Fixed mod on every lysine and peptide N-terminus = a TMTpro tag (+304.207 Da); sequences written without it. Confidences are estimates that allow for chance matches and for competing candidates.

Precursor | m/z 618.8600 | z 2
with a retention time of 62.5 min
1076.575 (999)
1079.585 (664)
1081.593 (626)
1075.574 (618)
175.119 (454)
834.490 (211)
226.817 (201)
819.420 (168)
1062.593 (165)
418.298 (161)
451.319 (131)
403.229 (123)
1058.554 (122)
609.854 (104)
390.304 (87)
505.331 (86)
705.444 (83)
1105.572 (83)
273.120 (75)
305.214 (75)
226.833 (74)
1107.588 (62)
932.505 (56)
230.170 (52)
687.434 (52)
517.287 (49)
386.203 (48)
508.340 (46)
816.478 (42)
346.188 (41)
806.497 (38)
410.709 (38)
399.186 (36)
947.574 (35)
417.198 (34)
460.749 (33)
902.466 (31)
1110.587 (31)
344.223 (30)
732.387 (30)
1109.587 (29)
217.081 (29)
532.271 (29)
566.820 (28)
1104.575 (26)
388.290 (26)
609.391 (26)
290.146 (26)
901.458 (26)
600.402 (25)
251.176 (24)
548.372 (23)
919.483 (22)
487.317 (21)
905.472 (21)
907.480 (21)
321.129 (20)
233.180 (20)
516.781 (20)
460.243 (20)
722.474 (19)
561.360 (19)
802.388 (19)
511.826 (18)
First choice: ISISEIDR, probability 0.99
Modifications: only the fixed ones; Share of listed intensity explained: 33%; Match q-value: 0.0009; Source protein: Sensory/regulatory protein RpfC (Bd0596, Q6MQ84); Protein positions: 189-196; Observed mass: 1235.705 Da
Ion assignments: y1 (175.119), y2 (290.146), y3 (403.229), y4 (532.271), y6 (732.387), y7 (819.420), b1 (418.298), b2 (505.331), b4 (705.444), b5 (834.490), b6 (947.574), b7 (1062.593), y2-17 (273.120), y3-17 (386.203), y7-17 (802.388), b2-18 (487.317), b3-18 (600.402), b4-18 (687.434), b5-18 (816.478), a1 (390.304), a5 (806.497), prec-18^2+ (609.854), internal SISE (417.198), cleaved tag (305.214)

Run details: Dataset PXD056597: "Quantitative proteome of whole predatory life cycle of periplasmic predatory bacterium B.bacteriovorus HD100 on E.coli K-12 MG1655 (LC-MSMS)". The specimen is from Bdellovibrio bacteriovorus HD100. Experimental condition: strain: HD100 and K-12 MG1655; material: cell pellet; genotype: wild type; medium: Ca/HEPES buffer. Digestion was done with trypsin. Acquisition instrument: Orbitrap Fusion Lumos.